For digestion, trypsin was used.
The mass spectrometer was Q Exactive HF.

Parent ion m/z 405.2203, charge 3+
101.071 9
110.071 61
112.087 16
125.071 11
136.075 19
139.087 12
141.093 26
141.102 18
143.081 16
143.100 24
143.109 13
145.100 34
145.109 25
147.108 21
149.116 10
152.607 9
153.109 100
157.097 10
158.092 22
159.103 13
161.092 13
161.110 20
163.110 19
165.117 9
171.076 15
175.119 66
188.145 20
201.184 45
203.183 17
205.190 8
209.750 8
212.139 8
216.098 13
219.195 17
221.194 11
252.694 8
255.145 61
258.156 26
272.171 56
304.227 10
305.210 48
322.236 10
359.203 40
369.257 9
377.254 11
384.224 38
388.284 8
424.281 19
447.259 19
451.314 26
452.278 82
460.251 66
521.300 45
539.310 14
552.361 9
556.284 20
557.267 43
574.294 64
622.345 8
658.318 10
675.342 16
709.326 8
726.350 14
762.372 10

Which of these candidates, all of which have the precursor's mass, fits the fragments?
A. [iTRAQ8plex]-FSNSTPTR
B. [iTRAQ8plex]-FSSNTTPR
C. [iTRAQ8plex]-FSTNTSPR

C: [iTRAQ8plex]-FSTNTSPR. Matches among the b and y ions: 5 for A, 6 for B and 9 for C.

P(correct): 0.99
Fragment matches: 175.119 y1; 272.171 y2; 359.203 y3; 460.251 y4; 574.294 y5; 675.342 y6; 762.372 y7; 452.278 b1; 539.310 b2; 158.092 y1-NH3; 255.145 y2-NH3; 556.284 y5-H2O; 557.267 y5-NH3; 658.318 y6-NH3; 521.300 b2-H2O; 622.345 b3-H2O; 216.098 internal-TN; 112.087 imm. R-NH3; 305.210 tag ion